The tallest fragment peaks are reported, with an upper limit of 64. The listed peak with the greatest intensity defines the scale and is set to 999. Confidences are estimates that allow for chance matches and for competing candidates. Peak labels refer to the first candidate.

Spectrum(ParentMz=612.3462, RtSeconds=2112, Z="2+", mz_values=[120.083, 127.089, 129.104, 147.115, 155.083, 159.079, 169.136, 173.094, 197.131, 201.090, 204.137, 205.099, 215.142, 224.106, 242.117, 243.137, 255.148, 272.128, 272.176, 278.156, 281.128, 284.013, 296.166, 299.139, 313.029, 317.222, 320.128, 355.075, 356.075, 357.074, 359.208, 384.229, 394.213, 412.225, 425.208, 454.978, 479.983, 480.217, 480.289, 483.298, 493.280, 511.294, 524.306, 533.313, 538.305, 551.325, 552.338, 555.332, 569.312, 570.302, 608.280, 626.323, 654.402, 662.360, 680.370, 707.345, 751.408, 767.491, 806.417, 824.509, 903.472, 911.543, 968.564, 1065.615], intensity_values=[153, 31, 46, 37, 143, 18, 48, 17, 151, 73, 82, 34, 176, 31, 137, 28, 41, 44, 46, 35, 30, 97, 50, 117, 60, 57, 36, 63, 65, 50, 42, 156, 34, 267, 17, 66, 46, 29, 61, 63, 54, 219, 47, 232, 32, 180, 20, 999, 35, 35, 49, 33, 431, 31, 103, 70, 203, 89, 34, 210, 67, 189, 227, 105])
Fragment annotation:
y2+ +PR	272.176
y3+ +S	359.208
y5+ +PV	555.332
y6+ +V	654.402
y7+ +I	767.491
y8+ +G	824.509
y9+ +S	911.543
y10+ +G	968.564
y11+ +P	1065.615
y11++	533.313
b2+ +AS	159.079
b7+	570.302
y2-NH3+	255.148
y5-NH3+	538.305
y11-H2O++	524.306
int. PG-CO	127.089
int. PG	155.083
int. VP-CO	169.136
int. VP	197.131
int. SPG-H2O	224.106
int. SPG	242.117
int. PGSG	299.139
int. PGSGI	412.225
int. PGSGIV	511.294
Peptide matches:
- ASPGSGIVPVSPR: near certain, 99%
Chemical formula: C53H90N16O17
Calculated mass: 1222.6670 Da
Error: +8.9 ppm
Intensity explained: 60%
From protein: Transcription factor E2F8 (E2F8, A0AVK6)
Position in protein: 752-764

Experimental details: Organism(s): Homo sapiens. The experiment used HCD for fragmentation.